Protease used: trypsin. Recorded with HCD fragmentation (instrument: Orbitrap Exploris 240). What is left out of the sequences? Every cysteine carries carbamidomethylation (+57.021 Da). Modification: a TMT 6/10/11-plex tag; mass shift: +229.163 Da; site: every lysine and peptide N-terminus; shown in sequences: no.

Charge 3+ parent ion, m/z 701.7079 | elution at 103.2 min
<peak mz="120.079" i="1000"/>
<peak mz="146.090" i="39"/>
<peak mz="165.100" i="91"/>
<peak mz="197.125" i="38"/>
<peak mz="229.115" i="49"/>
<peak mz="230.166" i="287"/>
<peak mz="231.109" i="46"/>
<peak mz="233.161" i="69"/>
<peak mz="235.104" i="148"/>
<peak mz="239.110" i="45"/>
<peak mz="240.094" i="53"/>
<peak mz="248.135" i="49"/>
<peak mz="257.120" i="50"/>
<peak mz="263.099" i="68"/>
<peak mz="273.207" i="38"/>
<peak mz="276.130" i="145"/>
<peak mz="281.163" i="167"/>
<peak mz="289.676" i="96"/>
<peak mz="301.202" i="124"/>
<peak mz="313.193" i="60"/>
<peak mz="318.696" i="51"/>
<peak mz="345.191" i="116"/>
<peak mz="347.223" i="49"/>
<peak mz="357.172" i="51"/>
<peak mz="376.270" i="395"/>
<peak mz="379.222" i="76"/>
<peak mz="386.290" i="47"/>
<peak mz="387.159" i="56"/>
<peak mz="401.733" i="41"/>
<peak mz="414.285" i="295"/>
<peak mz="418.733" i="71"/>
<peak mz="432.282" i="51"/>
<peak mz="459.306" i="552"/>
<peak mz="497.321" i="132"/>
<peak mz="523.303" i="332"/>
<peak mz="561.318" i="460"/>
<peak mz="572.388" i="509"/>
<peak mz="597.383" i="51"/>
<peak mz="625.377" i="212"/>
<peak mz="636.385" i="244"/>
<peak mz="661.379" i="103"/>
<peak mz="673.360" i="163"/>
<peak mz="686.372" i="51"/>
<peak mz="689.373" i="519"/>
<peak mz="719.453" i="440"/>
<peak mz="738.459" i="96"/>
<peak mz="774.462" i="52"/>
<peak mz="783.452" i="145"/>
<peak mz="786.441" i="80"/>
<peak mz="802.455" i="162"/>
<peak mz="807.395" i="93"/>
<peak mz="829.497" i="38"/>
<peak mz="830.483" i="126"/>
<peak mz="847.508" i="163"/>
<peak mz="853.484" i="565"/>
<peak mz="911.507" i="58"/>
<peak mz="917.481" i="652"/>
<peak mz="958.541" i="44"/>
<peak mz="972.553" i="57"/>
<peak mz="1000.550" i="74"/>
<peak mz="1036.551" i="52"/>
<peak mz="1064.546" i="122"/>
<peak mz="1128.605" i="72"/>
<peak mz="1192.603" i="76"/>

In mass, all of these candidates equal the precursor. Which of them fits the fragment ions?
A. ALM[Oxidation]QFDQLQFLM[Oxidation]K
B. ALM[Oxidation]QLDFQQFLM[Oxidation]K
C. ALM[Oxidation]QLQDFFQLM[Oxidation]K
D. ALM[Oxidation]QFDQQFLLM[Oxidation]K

B. A count of matched b and y ions gives 11 for A, 14 for B, 11 for C and 8 for D.

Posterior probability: 99%
Peak annotations:
imm. F 120.08
internal-LD 229.12
tag ion 230.17
internal-DF-CO 235.10
internal-FQ-CO 248.14
internal-QQ 257.12
internal-DF 263.10
a1 273.21
internal-FQ 276.13
b1 301.20
y3 2+ 318.70
internal-QLD 357.17
y1 376.27
a2 386.29
b2 414.29
y2-CH4SO 459.31
b3-CH4SO 497.32
y2 523.30
b3 561.32
y3-CH4SO 572.39
b4-CH4SO 625.38
y3 636.39
a4 661.38
b4 689.37
y4-CH4SO 719.45
b5-CH4SO 738.46
a5 774.46
y4 783.45
b5 802.46
y5-CH4SO 847.51
b6-CH4SO 853.48
y5 911.51
b6 917.48
b7-CH4SO 1000.55
a7 1036.55
b7 1064.55
b8-CH4SO 1128.61
b8 1192.60